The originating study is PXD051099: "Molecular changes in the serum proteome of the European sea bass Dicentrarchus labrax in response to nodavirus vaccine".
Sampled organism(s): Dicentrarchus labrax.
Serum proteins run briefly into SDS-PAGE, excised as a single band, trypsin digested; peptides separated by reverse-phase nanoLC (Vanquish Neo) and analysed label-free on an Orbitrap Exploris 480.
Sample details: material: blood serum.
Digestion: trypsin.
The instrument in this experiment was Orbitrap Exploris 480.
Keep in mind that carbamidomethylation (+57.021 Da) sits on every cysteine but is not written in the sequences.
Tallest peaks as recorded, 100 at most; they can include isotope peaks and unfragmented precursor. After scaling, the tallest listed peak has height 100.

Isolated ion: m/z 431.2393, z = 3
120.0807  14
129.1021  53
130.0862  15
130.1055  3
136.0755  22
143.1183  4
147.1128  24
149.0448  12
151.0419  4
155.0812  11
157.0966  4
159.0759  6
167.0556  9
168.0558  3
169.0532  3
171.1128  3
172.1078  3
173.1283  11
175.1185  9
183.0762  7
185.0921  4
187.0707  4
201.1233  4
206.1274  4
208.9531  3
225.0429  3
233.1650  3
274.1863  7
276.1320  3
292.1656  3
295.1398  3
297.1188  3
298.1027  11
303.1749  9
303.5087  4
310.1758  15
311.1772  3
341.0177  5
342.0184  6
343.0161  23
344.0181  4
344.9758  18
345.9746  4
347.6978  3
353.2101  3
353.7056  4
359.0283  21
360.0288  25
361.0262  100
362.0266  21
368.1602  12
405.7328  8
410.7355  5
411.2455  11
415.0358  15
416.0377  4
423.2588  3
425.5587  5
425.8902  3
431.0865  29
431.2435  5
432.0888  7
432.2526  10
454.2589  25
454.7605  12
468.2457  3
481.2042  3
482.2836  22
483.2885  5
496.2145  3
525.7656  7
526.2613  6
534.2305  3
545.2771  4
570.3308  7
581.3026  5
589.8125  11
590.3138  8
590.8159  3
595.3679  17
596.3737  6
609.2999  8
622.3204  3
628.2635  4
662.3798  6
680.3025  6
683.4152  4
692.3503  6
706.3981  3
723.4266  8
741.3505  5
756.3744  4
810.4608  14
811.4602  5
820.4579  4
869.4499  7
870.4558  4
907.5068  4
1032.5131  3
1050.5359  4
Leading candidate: IKDDHLFLYK
Confidence: 99%
Modifications: none | Protein match: Hemopexin (D5A7I0) | Position in protein: 301-310 | Taxon: Dicentrarchus labrax | Neutral mass: 1290.696 Da
Ion assignments: imm F 120.08, y1-H2O 129.10, y1-NH3 130.09, y1-H2O isotope 130.11, imm Y 136.08, y1 147.11, y2-H2O 292.17, y2 310.18, y2 isotope 311.18, y6++ 410.74, y3 423.26, parent-NH3+++ 425.56, parent-NH3+++ isotope 425.89, y7++ 468.25, DDHL internal 481.20, KDDH internal 496.21, y8++ 525.77, y4 570.33, y9-NH3++ 581.30, y9++ 589.81, y9++ isotope 590.31, y9++ 2nd isotope 590.82, b5 609.30, y5 683.42, y6 820.46, b7 869.45, b7 isotope 870.46, y8-H2O 1032.51, y8 1050.54